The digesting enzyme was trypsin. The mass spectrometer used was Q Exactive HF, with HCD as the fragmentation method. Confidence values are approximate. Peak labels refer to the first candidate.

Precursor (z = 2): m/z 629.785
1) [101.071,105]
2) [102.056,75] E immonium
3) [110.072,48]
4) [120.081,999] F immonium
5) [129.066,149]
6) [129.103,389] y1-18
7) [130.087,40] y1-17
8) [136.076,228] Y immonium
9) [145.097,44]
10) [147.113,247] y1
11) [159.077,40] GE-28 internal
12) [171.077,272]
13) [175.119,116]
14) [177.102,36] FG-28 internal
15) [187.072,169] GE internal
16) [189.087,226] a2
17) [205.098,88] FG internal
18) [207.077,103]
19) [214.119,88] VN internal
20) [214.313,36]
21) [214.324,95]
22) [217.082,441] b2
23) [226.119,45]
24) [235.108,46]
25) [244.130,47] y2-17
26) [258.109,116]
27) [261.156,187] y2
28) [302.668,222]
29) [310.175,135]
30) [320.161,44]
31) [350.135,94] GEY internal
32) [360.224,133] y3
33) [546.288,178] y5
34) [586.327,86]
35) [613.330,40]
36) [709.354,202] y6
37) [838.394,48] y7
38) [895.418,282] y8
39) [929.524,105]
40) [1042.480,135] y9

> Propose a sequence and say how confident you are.
1) TDFGEYGEVNK (very high)

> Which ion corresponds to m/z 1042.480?
mz=1042.480; ion=y9; description=the last 9 residues (FGEYGEVNK), charge 1+

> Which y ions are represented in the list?
y1, y2, y3, y5, y6, y7, y8 and y9.